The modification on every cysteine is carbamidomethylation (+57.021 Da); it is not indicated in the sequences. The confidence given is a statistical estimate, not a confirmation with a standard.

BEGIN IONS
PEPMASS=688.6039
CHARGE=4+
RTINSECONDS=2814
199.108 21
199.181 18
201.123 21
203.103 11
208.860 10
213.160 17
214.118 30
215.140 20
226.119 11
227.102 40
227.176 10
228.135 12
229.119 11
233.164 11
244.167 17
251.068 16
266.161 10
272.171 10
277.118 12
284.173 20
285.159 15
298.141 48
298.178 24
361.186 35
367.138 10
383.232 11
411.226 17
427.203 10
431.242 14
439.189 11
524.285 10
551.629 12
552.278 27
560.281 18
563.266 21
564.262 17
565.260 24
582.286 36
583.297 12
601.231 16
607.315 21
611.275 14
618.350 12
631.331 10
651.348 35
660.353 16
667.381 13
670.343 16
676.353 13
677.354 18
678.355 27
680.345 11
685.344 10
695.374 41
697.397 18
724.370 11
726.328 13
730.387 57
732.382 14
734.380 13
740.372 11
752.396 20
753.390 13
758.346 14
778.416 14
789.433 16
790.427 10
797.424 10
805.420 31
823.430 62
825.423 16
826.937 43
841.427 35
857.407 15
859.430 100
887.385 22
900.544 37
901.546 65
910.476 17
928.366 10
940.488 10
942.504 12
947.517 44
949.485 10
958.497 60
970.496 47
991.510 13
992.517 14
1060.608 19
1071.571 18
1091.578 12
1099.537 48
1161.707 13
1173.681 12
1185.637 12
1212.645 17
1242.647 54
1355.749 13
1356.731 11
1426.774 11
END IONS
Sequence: LVDSHVTAFEPEAIGNLVEGLEFHK
How sure: near certain
Competing matches: none found
PTMs: none
Formula: C125H191N31O39
Explained intensity: 46%
Bonds covered: 19 of 24
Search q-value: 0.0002
Neutral mass: 2750.386 Da
Stretches of unproven order: L1-V2, D3-H5, G20-L21, H24-K25
Fragment assignments: 213.160 (b2) | 266.161 (y2-H2O) | 284.173 (y2) | 285.159 (internal-IGN) | 298.141 (internal-PEA) | 411.226 (internal-PEAI) | 431.242 (y3) | 524.285 (a5) | 551.629 (y15(3+)) | 552.278 (b5) | 560.281 (y4) | 582.286 (internal-PEAIGN) | 651.348 (b6) | 730.387 (y6) | 734.380 (b7-H2O) | 752.396 (b7) | 778.416 (y14(2+)) | 805.420 (b8-H2O) | 823.430 (b8) | 826.937 (y15(2+)) | 841.427 (y7-H2O) | 859.430 (y7) | 940.488 (y8-H2O) | 942.504 (a9) | 958.497 (y8) | 970.496 (b9) | 991.510 (y18-H2O(2+)) | 1071.571 (y9) | 1091.578 (y20-H2O(2+)) | 1099.537 (b10) | 1185.637 (y10) | 1242.647 (y11) | 1355.749 (y12) | 1426.774 (y13)

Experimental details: The origin of the sample is Pocillopora acuta. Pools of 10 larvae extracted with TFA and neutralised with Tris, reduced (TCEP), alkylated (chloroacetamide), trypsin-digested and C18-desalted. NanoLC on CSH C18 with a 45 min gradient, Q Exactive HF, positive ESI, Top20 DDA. Protease used: trypsin. Acquired on Q Exactive HF with HCD.